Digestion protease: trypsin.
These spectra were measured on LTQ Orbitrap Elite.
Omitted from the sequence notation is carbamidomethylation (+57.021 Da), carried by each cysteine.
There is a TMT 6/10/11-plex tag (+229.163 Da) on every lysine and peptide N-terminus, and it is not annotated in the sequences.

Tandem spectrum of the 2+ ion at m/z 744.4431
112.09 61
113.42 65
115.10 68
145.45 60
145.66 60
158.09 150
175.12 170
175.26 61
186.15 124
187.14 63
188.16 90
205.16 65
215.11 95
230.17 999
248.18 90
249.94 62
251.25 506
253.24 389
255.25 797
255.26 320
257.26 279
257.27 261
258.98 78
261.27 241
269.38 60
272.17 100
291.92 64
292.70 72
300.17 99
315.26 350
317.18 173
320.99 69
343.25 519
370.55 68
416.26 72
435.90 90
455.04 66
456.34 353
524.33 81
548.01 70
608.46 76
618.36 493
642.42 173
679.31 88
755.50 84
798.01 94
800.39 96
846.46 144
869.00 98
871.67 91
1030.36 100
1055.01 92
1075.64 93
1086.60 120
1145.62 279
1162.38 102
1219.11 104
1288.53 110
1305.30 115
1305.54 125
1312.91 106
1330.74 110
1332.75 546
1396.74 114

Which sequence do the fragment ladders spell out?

The precursor has m/z 744.4431 and charge 2+, which gives a neutral mass of 1486.872 Da.

For the y series, read from the C-terminus and start from water plus a proton (19.018):
y1 175.12: +156.10 = R
y 416.26: +241.14 = a gap consistent with L/I + Q
y 618.36: +202.10 = maybe T + T
y 846.46: +228.10 = a gap consistent with D + L/I, or E + V, or M + P, or N + N
y 1145.62: +299.16 = a gap consistent with L/I + W
Last y ion to whole peptide (MH+): 342.26 = L/I with the terminal +229.16

b ions, from the N-terminus, starting at a proton (1.007):
b1 343.25: +342.24 = L/I with the terminal +229.16
b2 456.34: +113.09 = L/I
b3 642.42: +186.08 = W
b4 755.50: +113.08 = L/I

b 755.50 plus y 618.36 differs from the neutral mass plus two protons by 115.03 = D

Together the steps give LLWLD<202.10><241.14>R, with each open stretch written as its mass. L = Leu or Ile.

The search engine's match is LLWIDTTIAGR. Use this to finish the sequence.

TT accounts for the 202.10 gap (calc. 202.095).
IAG accounts for the 241.14 gap (calc. 241.143).
Its calculated mass is 1486.871 Da, and the precursor gives 1486.872.

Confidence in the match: 0.99
Fragment annotation: 175.12 y1, 416.26 y4, 618.36 y6, 846.46 y8, 1145.62 y10, 343.25 b1, 456.34 b2, 642.42 b3, 755.50 b4, 158.09 y1-NH3, 215.11 y2-NH3, 315.26 a1, 112.09 Imm-R-NH3, 230.17 tag ion